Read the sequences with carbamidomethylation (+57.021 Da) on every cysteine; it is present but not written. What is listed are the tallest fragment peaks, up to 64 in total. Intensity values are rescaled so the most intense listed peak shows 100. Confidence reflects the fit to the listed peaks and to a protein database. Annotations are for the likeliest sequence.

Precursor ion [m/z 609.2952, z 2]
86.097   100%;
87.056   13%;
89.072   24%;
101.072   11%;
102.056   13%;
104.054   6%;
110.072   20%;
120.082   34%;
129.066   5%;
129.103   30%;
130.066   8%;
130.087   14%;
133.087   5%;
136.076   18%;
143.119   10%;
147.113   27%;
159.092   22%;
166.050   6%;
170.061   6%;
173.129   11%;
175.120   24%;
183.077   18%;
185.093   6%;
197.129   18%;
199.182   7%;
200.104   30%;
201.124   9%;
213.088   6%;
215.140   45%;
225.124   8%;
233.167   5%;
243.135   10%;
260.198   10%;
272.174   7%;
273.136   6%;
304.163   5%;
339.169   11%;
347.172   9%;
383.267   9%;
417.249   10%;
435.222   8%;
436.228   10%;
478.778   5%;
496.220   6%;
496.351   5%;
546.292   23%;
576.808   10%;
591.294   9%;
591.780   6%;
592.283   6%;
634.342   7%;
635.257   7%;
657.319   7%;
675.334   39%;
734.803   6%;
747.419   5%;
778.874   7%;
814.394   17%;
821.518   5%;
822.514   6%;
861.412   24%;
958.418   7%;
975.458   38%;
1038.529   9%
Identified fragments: 86.097 is imm. L/I, 87.056 is imm. N, 102.056 is a1, 159.092 is imm. W, 175.120 is y1, 215.140 is a2, 225.124 is b2-H2O, 243.135 is b2, 304.163 is y2, 339.169 is b3-H2O, 417.249 is y3, 546.292 is y4, 657.319 is y5-H2O, 675.334 is y5, 861.412 is y6, 975.458 is y7
Candidate peptides:
- EINWEELER (prob. 99%)
PTMs: none | Molecular formula: C53H80N14O19 | Monoisotopic mass: 1216.5724 Da | Precursor neutral mass: 1216.576 Da

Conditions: The sample was taken from Homo sapiens. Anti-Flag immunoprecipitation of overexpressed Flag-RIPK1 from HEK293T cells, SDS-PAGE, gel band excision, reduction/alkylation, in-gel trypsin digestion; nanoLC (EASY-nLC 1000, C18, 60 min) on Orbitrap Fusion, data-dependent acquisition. The sample: strain: HEK293T; material: cells; genotype: overexpression of Flag-tagged human RIPK1; treatment: anti-Flag pull-down of Flag-RIPK1; extract: anti-Flag immunoprecipitate, in-gel tryptic digest. Cleavage enzyme: trypsin. MS instrument: Orbitrap Fusion | fragmentation: HCD.